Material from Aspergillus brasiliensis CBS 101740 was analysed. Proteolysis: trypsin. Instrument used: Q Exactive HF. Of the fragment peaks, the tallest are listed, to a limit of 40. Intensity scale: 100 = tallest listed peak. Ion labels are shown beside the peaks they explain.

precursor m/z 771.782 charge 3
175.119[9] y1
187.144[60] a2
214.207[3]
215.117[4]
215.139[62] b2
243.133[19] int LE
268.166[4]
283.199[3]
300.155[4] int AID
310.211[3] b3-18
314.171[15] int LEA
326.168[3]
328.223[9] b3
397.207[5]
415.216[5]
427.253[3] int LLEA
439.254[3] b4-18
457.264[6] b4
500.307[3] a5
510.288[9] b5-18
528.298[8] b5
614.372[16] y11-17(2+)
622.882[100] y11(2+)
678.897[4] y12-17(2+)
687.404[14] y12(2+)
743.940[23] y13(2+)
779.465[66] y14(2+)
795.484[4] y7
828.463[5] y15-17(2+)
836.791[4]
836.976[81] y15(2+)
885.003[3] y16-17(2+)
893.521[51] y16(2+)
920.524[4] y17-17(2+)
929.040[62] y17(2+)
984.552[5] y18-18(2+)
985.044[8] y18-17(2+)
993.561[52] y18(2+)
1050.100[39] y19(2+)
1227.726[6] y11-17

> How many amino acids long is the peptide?
Residue count: 21.

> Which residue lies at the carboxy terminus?
Arginine, symbol R.

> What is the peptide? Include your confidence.
TLLEAIDAIEPPVRPANKPLR
Confidence: high, 99%